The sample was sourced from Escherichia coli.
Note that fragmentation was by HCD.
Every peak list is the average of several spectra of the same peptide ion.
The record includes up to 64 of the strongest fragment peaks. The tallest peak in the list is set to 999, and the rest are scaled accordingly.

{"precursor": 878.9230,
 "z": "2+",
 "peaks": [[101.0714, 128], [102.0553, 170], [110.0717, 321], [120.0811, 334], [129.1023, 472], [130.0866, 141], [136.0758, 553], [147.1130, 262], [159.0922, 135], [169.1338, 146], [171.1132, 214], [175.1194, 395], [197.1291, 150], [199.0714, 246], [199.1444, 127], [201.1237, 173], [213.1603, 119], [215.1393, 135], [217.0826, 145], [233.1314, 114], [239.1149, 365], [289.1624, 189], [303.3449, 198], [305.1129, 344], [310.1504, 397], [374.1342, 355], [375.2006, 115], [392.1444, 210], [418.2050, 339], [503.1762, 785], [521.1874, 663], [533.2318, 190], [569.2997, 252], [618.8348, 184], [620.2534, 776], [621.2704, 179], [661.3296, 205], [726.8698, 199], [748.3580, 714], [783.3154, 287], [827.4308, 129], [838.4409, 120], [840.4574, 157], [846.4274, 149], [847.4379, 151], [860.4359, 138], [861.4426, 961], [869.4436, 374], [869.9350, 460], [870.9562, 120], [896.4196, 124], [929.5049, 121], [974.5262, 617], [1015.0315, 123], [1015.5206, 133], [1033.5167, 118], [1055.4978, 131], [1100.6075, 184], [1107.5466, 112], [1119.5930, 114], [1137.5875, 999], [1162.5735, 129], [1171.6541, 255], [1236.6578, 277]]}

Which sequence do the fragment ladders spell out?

With a charge of 2+, the precursor at m/z 878.9230 amounts to 1755.831 Da as a neutral molecule.

In the y series, reading runs from the C-terminus and begins at water plus a proton (19.018):
y1 175.1194: +156.1016 = R
y? 289.1624: +114.0430 = a mass that would fit N, or G + G
y? 418.2050: +129.0426 = E
y? 533.2318: +115.0268 = D
y? 661.3296: +128.0978 = K
y? 748.3580: +87.0284 = S
y? 861.4426: +113.0846 = L/I
y? 974.5262: +113.0836 = L/I
y? 1137.5875: +163.0613 = Y
y? 1236.6578: +99.0703 = V
Remaining mass between the last y ion and MH+: 520.18 = an unread stretch

b-ion series, N-terminus onward, starting at 1.007 (a proton):
b? 305.1129: +304.1056 = an unread stretch
b? 392.1444: +87.0315 = S
b? 521.1874: +129.0430 = E
b? 620.2534: +99.0660 = V
b? 783.3154: +163.0620 = Y

That gives [304.1056]SEVYLLSKDE[114.0430]R; these steps do not settle the rest. I and L are not distinguished.

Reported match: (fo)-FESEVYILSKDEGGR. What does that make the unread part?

304.1056: (fo)-FE, 304.106 by calculation
114.0430: GG, 114.043 by calculation
Its calculated mass is 1755.832 Da, and the precursor gives 1755.831.

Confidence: 99%
Ions assigned: {"175.1194": "y1", "289.1624": "y3", "418.2050": "y4", "533.2318": "y5", "661.3296": "y6", "748.3580": "y7", "861.4426": "y8", "974.5262": "y9", "1137.5875": "y10", "569.2997": "y10²⁺", "1236.6578": "y11", "618.8348": "y11²⁺", "726.8698": "y13²⁺", "305.1129": "b2", "392.1444": "b3", "521.1874": "b4", "620.2534": "b5", "783.3154": "b6", "374.1342": "b3-H2O", "503.1762": "b4-H2O", "199.0714": "int. ES-H2O", "201.1237": "int. LS", "217.0826": "int. ES", "102.0553": "E immonium", "120.0811": "F immonium", "136.0758": "Y immonium"}